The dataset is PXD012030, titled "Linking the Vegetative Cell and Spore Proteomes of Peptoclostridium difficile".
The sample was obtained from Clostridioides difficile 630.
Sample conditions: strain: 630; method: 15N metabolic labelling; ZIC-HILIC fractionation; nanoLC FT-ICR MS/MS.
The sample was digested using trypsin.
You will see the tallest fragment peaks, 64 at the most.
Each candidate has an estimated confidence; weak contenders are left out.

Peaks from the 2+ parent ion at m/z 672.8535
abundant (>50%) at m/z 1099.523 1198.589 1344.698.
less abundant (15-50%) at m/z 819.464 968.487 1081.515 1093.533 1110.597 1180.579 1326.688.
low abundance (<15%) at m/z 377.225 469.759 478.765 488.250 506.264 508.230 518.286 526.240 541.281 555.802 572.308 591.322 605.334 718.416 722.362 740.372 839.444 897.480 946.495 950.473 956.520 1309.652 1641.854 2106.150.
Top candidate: YAGPHTLVEMVK - near certain, 99%
Modifications: none; Calculated monoisotopic mass: 1343.6908 Da; Share of listed intensity explained: 87%; Backbone bonds with an ion: 10 of 11; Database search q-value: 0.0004; Protein: Fructose-1,6-bisphosphate aldolase (fba, Q188J1); Residues: 56-67; Species: Clostridioides difficile
Peak annotations: 1198.589 -> b11 | 1344.698 -> parent | 1099.523 -> b10 | 968.487 -> b9 | 819.464 -> y7 | 1180.579 -> b11-H2O | 1081.515 -> b10-H2O | 1110.597 -> y10 | 950.473 -> b9-H2O | 718.416 -> y6 | 956.520 -> y8 | 555.802 -> y10 2+ | 839.444 -> b8 | 469.759 -> y8-H2O 2+ | 722.362 -> b7-H2O | 740.372 -> b7 | 605.334 -> y5 | 518.286 -> y9-H2O 2+ | 377.225 -> y3 | 506.264 -> y4 | 591.322 -> y11 2+ | 508.230 -> b5-H2O | 478.765 -> y8 2+ | 526.240 -> b5 | 488.250 -> y4-H2O